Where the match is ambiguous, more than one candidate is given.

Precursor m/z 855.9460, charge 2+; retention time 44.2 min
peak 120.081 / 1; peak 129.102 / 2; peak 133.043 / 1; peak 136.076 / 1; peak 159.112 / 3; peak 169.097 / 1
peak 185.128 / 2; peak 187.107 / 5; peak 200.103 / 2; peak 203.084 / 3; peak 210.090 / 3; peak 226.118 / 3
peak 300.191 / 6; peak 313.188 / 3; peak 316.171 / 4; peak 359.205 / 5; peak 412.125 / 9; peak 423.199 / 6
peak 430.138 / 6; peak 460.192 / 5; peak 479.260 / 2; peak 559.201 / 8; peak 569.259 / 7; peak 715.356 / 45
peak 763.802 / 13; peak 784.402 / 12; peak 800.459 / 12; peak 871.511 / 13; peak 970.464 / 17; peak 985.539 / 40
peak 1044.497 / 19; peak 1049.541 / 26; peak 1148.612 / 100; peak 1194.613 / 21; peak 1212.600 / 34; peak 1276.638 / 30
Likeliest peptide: SVIAQYNASQLITM(+15.99)R, very likely, 90%
Mods: oxidation on M14 | Elemental formula: C73H123N21O24S | Mass error: +0.2 ppm | Matched intensity: 30% | Protein match: Prohibitin (CHLRE_02g088000v5, A8I8V6) | Species: Chlamydomonas reinhardtii | Measured neutral mass: 1709.877 Da | Order not shown by the fragments: S1-V2, A4-Q5, N7-I12, T13-R15
Peak labels: 136.076 -> imm(Y) | 159.112 -> a2 | 169.097 -> b2-H2O | 187.107 -> b2 | 300.191 -> b3 | 313.188 -> internal IAQ | 359.205 -> y3-CH4SO | 423.199 -> y3 | 800.459 -> y7-CH4SO | 985.539 -> y9-CH4SO | 1049.541 -> y9 | 1212.600 -> y10

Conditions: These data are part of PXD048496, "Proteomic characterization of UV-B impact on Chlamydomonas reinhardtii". The biological material was derived from Chlamydomonas reinhardtii. Cells disrupted with glass beads; membrane-enriched pellet solubilized in SDS/Laemmli, stacked in NuPAGE gel, in-gel trypsin digestion; nanoLC-MS/MS on a C18 column with 120-min gradient, Q Exactive HF, label-free. Sample details: material: cells, membrane-enriched pellet; treatment: control (UV-B blocked); time: 16 h; medium: High Salt Medium. Enzymatic digestion was performed using trypsin. Spectra were acquired on Q Exactive HF.